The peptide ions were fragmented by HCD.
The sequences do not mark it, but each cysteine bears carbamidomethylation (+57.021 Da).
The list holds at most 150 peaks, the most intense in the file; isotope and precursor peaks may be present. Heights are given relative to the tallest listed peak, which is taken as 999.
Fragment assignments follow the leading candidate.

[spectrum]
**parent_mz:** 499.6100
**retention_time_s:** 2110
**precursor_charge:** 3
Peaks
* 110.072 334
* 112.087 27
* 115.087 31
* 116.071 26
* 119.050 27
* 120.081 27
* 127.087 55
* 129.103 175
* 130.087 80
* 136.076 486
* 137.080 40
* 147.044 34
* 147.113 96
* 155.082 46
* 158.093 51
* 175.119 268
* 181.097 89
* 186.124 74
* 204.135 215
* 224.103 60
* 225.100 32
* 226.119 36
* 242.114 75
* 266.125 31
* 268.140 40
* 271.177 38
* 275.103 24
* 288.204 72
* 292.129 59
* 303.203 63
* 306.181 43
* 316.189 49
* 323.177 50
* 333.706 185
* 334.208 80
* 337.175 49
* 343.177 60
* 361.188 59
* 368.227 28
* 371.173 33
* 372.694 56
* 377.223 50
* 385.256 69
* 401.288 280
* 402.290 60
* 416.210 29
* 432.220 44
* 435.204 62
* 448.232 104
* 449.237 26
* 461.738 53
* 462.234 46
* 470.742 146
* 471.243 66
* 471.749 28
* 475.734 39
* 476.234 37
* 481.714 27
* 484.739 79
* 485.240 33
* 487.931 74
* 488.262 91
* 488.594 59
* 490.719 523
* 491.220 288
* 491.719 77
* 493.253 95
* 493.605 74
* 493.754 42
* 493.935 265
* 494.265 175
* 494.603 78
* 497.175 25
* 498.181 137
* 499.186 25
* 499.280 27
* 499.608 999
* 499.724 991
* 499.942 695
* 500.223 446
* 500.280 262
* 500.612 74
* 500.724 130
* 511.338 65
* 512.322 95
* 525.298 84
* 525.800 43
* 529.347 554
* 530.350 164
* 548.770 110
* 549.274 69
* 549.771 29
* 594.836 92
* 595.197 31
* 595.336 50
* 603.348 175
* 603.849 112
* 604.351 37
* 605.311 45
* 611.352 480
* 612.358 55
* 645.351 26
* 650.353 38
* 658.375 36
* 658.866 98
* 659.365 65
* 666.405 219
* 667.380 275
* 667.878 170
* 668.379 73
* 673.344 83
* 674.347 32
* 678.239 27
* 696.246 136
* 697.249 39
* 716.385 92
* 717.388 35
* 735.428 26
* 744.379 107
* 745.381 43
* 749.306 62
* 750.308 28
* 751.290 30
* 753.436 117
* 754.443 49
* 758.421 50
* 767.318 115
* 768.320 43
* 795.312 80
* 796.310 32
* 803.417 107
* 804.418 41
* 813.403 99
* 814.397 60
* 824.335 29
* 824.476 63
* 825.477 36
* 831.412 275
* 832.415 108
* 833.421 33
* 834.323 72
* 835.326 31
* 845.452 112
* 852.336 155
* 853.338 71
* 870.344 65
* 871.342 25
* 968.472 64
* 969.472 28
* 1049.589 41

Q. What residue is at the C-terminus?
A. R = arginine.

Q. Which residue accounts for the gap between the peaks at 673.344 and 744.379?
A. The spacing comes out at 71.035. That corresponds to alanine (A), residue mass 71.037.

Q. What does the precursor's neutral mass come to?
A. The calculation (m/z − 1.00728) × 3 returns 1495.808 Da.

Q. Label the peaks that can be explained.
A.
ion	m/z
y1 +R	175.12
y2 +L	288.20
y3 +L	401.29
y4 +Q	529.35
y5 +H	666.41
y5++	333.71
y6 +S	753.44
y6++	377.22
y7 +A	824.48
y9 +PQ	1049.59
y9++	525.30
y10++ +R	603.35
y11++ +Q	667.38
b2 +YQ	292.13
b3 +R	448.23
b5 +PQ	673.34
b5++	337.18
b6 +A	744.38
b6++	372.69
b7 +S	831.41
b7++	416.21
b8 +H	968.47
b8++	484.74
b9++ +Q	548.77
b10++ +L	605.31
y1-NH3	158.09
y2-NH3	271.18
y4-H2O	511.34
y4-NH3	512.32
y6-H2O	735.43
y10-NH3++	594.84
y11-H2O++	658.38
y11-NH3++	658.87
b2-NH3	275.10
b7-H2O	813.40
b8-H2O++	475.73
a5	645.35
a6	716.39
a7	803.42
parent-H2O+++	493.61
parent-NH3+++	493.94
parent+++	499.61
int SH	225.10
int PQ	226.12
int HQ	266.13
imm(H)	110.07
imm(R-NH3)	112.09
imm(Y)	136.08
imm(Y) isotope	137.08
y5++ isotope	334.21
y3 isotope	402.29
b3 isotope	449.24
b8-H2O++ isotope	476.23
b8++ isotope	485.24
parent-NH3+++ isotope	494.27
parent-NH3+++ 2nd isotope	494.60
parent+++ isotope	499.94
parent+++ 2nd isotope	500.28
parent+++ 3rd isotope	500.61
y9++ isotope	525.80
y4 isotope	530.35
b9++ isotope	549.27
b9++ 2nd isotope	549.77
y10-NH3++ isotope	595.34
y10++ isotope	603.85
y10++ 2nd isotope	604.35
y11-NH3++ isotope	659.37
y11++ isotope	667.88
y11++ 2nd isotope	668.38
b5 isotope	674.35
a6 isotope	717.39
b6 isotope	745.38
y6 isotope	754.44
a7 isotope	804.42
y7 isotope	825.48
b7 isotope	832.42
b7 2nd isotope	833.42
b8 isotope	969.47

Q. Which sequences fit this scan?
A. YQRPQASHQLLR (99%)

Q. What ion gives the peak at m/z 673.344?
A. The signal at m/z 673.344 is annotated b5: the first 5 residues (YQRPQ), charge 1+.

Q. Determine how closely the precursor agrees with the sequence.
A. Using the theoretical m/z of 499.6075, one obtains an error of +4.9 ppm.

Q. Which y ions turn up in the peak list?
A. y1, y2, y3, y4, y5, y6, y7, y9, y10 and y11.